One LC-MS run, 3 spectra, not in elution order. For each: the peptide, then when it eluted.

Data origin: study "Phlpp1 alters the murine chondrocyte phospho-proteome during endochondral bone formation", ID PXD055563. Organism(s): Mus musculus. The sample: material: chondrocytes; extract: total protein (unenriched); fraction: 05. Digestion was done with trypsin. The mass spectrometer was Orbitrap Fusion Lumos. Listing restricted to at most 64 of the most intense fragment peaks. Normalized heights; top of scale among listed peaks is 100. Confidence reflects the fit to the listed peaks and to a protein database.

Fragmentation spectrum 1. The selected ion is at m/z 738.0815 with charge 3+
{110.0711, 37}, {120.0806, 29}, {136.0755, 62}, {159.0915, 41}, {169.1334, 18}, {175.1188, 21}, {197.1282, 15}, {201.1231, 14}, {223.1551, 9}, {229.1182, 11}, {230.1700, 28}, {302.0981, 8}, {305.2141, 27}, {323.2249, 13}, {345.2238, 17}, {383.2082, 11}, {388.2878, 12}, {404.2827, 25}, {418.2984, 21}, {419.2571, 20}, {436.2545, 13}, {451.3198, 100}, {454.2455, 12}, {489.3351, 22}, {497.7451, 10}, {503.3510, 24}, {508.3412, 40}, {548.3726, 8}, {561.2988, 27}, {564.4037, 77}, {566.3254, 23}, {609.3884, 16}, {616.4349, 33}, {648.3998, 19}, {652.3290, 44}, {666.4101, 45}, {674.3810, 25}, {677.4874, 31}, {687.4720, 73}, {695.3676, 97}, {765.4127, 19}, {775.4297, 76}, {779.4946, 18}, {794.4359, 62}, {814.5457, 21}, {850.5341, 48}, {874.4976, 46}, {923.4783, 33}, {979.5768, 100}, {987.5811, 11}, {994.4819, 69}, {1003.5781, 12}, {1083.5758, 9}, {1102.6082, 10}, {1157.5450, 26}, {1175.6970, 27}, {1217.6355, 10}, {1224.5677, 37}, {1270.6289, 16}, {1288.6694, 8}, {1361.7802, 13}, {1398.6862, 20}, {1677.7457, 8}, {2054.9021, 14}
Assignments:
mz,ion
110.07,immonium H
136.08,immonium Y
305.21,cleaved tag
436.25,b1
451.32,y1
564.40,y2
652.33,b3
677.49,y3
765.41,b4
814.55,y4
994.48,b6
1157.55,b7
1270.63,b8
1398.69,b9
Likeliest peptide: (+304.21)-MTDLNDYLQHILK(+304.21)
Confidence in the match: 99%
Also possible: n/a
Elution time: 116.6 minutes

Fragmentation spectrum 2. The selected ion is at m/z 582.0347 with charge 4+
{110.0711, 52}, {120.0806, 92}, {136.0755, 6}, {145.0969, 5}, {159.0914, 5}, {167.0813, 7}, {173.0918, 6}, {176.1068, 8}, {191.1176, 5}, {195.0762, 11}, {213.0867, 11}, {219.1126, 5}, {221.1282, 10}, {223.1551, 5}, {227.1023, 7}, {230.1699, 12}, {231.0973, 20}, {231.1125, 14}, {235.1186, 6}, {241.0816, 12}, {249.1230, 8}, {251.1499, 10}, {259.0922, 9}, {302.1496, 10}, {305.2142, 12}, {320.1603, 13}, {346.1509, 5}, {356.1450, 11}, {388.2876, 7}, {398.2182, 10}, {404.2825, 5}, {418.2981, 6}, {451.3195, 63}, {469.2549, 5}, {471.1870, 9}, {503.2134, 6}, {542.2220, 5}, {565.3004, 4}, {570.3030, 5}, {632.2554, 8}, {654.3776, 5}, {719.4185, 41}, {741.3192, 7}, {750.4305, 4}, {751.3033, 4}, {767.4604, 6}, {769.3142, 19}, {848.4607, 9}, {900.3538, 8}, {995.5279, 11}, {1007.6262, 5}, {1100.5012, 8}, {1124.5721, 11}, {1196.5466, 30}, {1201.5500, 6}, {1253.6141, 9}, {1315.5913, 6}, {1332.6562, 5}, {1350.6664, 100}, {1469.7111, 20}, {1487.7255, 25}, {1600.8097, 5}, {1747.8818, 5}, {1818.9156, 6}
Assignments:
mz,ion
110.07,immonium H
120.08,immonium F
145.10,internal TA-CO
173.09,internal TA
191.12,internal AF-CO
219.11,internal AF
221.13,internal FT-CO
223.16,internal LH-CO
227.10,internal PE
231.10,a2
231.11,internal FT-H2O
235.12,internal HP
241.08,b2-H2O
249.12,internal FT
251.15,internal LH
259.09,b2
302.15,internal FTA-H2O
305.21,cleaved tag
320.16,internal FTA
356.15,internal PEE
398.22,internal FLH
451.32,y1
469.25,internal AFLH
503.21,internal PEEF
632.26,internal PEEFE
719.42,y3
769.31,internal PEEFEH
848.46,y4
995.53,y5
1124.57,y6
1201.55,b10
1253.61,y7
1332.66,y8-H2O
1350.67,y8
1469.71,y9-H2O
1487.73,y9
1600.81,y10
1747.88,y11
1818.92,y12
Likeliest peptide: EEFTAFLHPEEFEHMK(+304.21)
Confidence in the match: 99%
Also possible: n/a
Elution time: 96.0 minutes

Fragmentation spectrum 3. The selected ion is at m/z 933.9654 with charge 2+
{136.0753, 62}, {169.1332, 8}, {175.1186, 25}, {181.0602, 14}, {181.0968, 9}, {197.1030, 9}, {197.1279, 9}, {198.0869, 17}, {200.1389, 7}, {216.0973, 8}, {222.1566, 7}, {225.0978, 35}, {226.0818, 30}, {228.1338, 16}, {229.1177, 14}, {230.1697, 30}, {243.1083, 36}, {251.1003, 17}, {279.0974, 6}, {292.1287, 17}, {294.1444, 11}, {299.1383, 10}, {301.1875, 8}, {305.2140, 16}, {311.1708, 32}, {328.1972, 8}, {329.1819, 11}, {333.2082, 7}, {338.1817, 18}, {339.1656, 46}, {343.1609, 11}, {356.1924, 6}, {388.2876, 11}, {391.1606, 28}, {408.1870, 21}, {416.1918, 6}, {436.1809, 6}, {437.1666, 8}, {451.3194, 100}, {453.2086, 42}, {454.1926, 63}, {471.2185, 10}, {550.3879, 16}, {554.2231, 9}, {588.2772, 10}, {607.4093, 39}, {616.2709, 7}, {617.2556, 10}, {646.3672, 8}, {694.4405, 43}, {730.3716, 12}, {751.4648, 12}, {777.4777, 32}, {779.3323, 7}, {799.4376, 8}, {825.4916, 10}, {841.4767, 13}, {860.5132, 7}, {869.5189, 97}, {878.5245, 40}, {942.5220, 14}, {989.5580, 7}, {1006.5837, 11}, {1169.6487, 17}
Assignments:
mz,ion
136.08,immonium Y
200.14,internal NL-CO
225.10,b2-H2O
226.08,b2-NH3
228.13,internal NL
229.12,internal LD
243.11,b2
251.10,internal DY-CO
279.10,internal DY
292.13,internal YQ
305.21,cleaved tag
328.20,a3
338.18,b3-H2O
339.17,b3-NH3
343.16,internal NLD
356.19,b3
451.32,y1
453.21,b4-H2O
454.19,b4-NH3
471.22,b4
550.39,y2
607.41,y3
616.27,b5-H2O
617.26,b5-NH3
694.44,y4
777.48,y5-CH4SO
779.33,b6-H2O
841.48,y5
878.52,y6-CH4SO
942.52,y6
1006.58,y7-CH4SO
1169.65,y8-CH4SO
Likeliest peptide: QNLDYYQTM(+15.99)SGVK(+304.21)
Confidence in the match: 99%
Also possible: n/a
Elution time: 58.0 minutes